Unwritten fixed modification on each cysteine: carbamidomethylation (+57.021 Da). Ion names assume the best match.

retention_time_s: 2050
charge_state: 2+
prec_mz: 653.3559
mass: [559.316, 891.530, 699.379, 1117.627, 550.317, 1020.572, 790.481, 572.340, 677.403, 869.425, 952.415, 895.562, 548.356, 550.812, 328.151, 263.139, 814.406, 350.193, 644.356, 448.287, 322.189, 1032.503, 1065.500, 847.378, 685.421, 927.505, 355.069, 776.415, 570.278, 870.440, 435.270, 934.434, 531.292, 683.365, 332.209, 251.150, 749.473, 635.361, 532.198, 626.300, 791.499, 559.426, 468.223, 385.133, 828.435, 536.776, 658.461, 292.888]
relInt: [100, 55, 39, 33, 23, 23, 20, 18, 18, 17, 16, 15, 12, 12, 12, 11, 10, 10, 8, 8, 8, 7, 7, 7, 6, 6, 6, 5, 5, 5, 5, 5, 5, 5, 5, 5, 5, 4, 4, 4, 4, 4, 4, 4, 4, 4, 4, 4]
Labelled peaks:
  322.189 y2+ +FR
  435.270 y3+ +L
  548.356 y4+ +L
  677.403 y5+ +E
  790.481 y6+ +L
  891.530 y7+ +T
  1020.572 y8+ +E
  1117.627 y9+ +P
  559.316 y9++
  550.317 y9-H2O++
  644.356 p-H2O++
  328.151 TPE internal
  570.278 PETLE internal
  683.365 PETLEL internal
First choice: STPETLELLFR (99%)
Formula: C59H96N14O19 | Mass error: -0.3 ppm | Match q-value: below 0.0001 | Protein: 2-isopropylmalate synthase (MXAN_1284, Q1DCT2) | Position in protein: 176-186 | Order not fixed by the main ion series: S1-T2, F10-R11

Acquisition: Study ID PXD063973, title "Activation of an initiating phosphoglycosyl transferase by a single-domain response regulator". Source organism: Myxococcus xanthus DK 1622. The digest was prepared with trypsin. Fragmentation: HCD; instrument: Orbitrap Exploris 480.